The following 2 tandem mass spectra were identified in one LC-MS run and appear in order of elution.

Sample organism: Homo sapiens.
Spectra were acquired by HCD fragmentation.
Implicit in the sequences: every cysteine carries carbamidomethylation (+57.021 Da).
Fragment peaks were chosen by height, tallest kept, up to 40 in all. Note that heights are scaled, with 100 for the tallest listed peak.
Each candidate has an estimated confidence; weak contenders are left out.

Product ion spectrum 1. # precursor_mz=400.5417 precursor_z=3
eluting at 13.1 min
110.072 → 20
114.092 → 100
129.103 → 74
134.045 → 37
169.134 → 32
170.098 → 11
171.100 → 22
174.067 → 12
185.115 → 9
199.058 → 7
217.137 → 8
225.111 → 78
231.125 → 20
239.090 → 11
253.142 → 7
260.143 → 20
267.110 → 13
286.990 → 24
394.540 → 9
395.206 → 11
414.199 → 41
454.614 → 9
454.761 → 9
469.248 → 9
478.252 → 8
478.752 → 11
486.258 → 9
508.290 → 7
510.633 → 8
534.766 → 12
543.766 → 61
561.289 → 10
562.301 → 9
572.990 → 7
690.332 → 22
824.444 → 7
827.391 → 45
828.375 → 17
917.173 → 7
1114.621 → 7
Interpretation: LMKHEKLGED (very high)
Fragment matches: y1 = 134.045, y5 = 561.289, y6 = 690.332, y7 = 827.391, y7++ = 414.199, y9++ = 543.766, y9-H2O++ = 534.766, a2 = 217.137, prec-H2O+++ = 394.540, int. KHE = 395.206, int. HEKL = 508.290, immonium H = 110.072

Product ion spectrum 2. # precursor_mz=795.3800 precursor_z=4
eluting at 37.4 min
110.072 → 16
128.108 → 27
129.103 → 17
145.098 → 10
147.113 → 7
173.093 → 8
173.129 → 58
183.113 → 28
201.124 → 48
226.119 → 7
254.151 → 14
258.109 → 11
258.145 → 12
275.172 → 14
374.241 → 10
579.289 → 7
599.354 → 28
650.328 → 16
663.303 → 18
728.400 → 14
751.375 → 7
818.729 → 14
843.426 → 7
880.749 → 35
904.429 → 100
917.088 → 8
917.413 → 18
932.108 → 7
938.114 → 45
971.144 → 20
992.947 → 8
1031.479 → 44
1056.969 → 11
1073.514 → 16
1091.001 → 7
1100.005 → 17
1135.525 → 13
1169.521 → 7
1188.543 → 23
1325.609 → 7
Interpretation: [-17.0265]-QRVTAGEALAHPYFESLHDTEDEPQVQK (high)
Fragment matches: y1 = 147.113, y2 = 275.172, y3 = 374.241, y5 = 599.354, y6 = 728.400, y7 = 843.426, y9 = 1073.514, y10 = 1188.543, y11 = 1325.609, y11++ = 663.303, y17++ = 1031.479, y18++ = 1100.005, y19++ = 1135.525, y21+++ = 818.729, y23+++ = 880.749, y24+++ = 904.429, y25+++ = 938.114, y26+++ = 971.144, y1-H2O = 129.103, y2-NH3 = 258.145, y18-H2O++ = 1091.001, b4-NH3++ = 226.119, b6-NH3 = 579.289, int. TA-CO = 145.098, int. TA = 173.093, int. VT-CO = 173.129, int. VT-H2O = 183.113, int. VT = 201.124, int. AGE = 258.109, immonium H = 110.072